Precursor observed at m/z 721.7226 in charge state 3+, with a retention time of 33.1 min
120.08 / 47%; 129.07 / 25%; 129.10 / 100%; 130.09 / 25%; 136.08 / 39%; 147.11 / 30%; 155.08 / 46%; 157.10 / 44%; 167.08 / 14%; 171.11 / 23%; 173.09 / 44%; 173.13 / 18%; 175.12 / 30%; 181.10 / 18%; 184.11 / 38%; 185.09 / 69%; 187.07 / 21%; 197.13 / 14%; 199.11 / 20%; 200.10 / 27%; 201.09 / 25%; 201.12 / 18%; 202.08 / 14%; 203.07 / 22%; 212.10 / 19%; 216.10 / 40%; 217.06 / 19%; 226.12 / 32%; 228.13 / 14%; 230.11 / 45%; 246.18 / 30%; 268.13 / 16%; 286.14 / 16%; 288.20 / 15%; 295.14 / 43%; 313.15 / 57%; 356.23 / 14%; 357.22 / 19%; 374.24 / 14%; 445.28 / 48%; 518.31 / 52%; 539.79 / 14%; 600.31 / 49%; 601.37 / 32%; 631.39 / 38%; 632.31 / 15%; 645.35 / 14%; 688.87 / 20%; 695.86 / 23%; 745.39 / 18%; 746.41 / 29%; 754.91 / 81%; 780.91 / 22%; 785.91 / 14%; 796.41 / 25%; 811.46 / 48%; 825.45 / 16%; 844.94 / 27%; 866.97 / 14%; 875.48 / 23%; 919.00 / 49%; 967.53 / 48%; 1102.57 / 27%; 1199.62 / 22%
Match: GATPSQIGEILRDSHGVAQVK - 99%
Mods: none | Chemical formula: C92H155N29O31 | Mass error: +0.7 ppm | Matched intensity: 41% | Protein: Small ribosomal subunit protein uS15 N-terminal domain-containing protein (AA0117_g8614, A0A177DR99) | Neutral mass: 2162.146 Da | Stretches of unproven order: G1-A2, G8-V17
Matched peaks:
b2	129.07
y1-H2O	129.10
y1-NH3	130.09
y1	147.11
b3-H2O	212.10
int(GVA)	228.13
b3	230.11
y2	246.18
int(TPS-H2O)	268.13
int(TPS)	286.14
int(PSQ-H2O)	295.14
int(PSQ)	313.15
y3-NH3	357.22
y3	374.24
y4	445.28
y10-H2O^2+	539.79
y18^3+	645.35
y14^2+	754.91
y15^2+	811.46
y16-NH3^2+	866.97
y16^2+	875.48
y17^2+	919.00
y18^2+	967.53

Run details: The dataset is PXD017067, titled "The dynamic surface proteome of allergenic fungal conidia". The sample: organism: Alternaria alternata; material: resting conidia. The protease here was trypsin. Spectrometer: Q Exactive.